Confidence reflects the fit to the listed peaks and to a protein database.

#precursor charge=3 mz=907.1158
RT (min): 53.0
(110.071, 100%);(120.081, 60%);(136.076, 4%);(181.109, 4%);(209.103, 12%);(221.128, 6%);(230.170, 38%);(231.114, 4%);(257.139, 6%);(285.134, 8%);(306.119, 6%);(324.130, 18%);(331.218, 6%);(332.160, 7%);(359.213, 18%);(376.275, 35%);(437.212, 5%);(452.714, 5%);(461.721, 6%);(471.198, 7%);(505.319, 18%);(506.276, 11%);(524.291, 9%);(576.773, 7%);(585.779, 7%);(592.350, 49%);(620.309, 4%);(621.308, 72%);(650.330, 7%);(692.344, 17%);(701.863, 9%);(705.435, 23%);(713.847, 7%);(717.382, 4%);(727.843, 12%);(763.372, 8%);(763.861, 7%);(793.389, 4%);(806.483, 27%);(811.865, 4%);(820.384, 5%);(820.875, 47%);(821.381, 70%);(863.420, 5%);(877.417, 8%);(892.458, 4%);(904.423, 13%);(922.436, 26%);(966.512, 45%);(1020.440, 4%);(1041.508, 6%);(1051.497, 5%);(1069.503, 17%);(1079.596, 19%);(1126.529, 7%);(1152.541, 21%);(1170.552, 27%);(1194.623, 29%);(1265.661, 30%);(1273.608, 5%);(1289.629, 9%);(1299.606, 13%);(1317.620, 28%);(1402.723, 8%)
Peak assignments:
  110.071 H immonium
  120.081 F immonium
  181.109 int HA-CO
  209.103 int HA
  230.170 whole tag
  257.139 int FH-CO
  285.134 int FH
  324.130 int HAD
  331.218 a1+
  359.213 b1+
  376.275 y1+
  437.212 int HADI
  471.198 int FHAD
  505.319 y2+
  506.276 b2+
  592.350 y3+
  621.308 b3+
  692.344 b4+
  701.863 y10++
  705.435 y4+
  727.843 b10++
  793.389 a5+
  806.483 y5+
  811.865 b12-H2O++
  820.875 b12++
  821.381 b5+
  877.417 b13++
  904.423 b6-H2O+
  922.436 b6+
  966.512 y6+
  1041.508 y16-NH3++
  1051.497 b7-H2O+
  1069.503 b7+
  1079.596 y7+
  1152.541 b8-H2O+
  1170.552 b8+
  1194.623 y8+
  1265.661 y9+
  1289.629 a9+
  1299.606 b9-H2O+
  1317.620 b9+
  1402.723 y10+
Shortlist:
  (+229.16)-EFN(+0.98)AETFTFHADIC(+57.02)TLSEK(+229.16) (very high, 99%)
Chemical formula: C116[13C]8H185N25[15N]2O39S
Theoretical neutral mass: 2718.3253 Da
Mass error: +0.1 ppm
Share of listed intensity explained: 88%
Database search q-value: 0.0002
Protein's organism: Homo sapiens
Precursor neutral mass: 2718.326 Da

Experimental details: In terms of species, the sample is from Homo sapiens. Conditions of this sample: run type: fraction series; material: synovial tissue; mixed groups: rheumatoid arthritis pools and osteoarthritis pools; extract: high pH reversed-phase peptide fraction. The peptides come from proteins digested with trypsin. Setup: Q Exactive, HCD.